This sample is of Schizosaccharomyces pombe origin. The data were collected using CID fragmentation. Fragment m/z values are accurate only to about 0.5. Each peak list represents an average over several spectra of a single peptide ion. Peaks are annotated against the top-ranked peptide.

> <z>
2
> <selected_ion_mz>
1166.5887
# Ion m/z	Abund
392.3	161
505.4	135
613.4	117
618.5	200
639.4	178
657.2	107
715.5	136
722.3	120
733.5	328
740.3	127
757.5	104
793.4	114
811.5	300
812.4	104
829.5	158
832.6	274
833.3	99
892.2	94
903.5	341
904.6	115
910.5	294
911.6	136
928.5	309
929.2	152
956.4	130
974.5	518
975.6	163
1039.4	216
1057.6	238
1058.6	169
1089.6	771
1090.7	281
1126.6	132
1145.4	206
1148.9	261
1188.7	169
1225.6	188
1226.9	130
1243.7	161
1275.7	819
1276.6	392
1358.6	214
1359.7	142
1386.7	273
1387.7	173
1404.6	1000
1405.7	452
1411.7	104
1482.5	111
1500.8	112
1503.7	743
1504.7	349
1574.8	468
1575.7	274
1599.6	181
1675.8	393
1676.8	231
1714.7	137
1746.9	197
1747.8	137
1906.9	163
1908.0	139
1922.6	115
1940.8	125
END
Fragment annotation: y14+ = 1404.6; y13+ = 1275.7; y11+ = 1089.6; y15+ = 1503.7; y10+ = 974.5; y16+ = 1574.8; y14+ iso1 = 1405.7; y17+ = 1675.8; y13+ iso1 = 1276.6; y15+ iso1 = 1504.7; y9+ = 903.5; y7+ = 733.5; b10+ = 928.5; b9-H2O+ = 811.5; b10-H2O+ = 910.5; y11+ iso1 = 1090.7; y16+ iso1 = 1575.7; y8+ = 832.6; y14-H2O+ = 1386.7; b11+ = 1057.6; y17+ iso1 = 1676.8; b11-H2O+ = 1039.4; b14+ = 1358.6; y6+ = 618.5; y18+ = 1746.9; b13-H2O+ = 1225.6; b17+ = 1599.6; b7-H2O+ = 639.4; y14-H2O+ iso1 = 1387.7; b11+ iso1 = 1058.6; y12+ = 1188.7; y19+ = 1906.9; y10+ iso1 = 975.6; y4+ = 392.3; b13+ = 1243.7; b9+ = 829.5; b14+ iso1 = 1359.7; y19+ iso1 = 1908.0; b18+ = 1714.7; y18+ iso1 = 1747.8; b10-H2O+ iso1 = 911.6; y5+ = 505.4; b12-H2O+ = 1126.6; b8-H2O+ = 740.3; b20+ = 1940.8; y9+ iso1 = 904.6; b16+ = 1500.8; b7+ = 657.2; b15-H2O+ = 1411.7; b9-H2O+ iso1 = 812.4
First choice: TPVGAC(cam)ATAVESVDAAVDLITSGK (99%)
Modifications: carbamidomethylation on C6 | Intensity explained: 88% | Backbone bonds with an ion: 16 of 23 | Protein: Fatty acid synthase subunit alpha (fas2, Q10289) | Species: Schizosaccharomyces pombe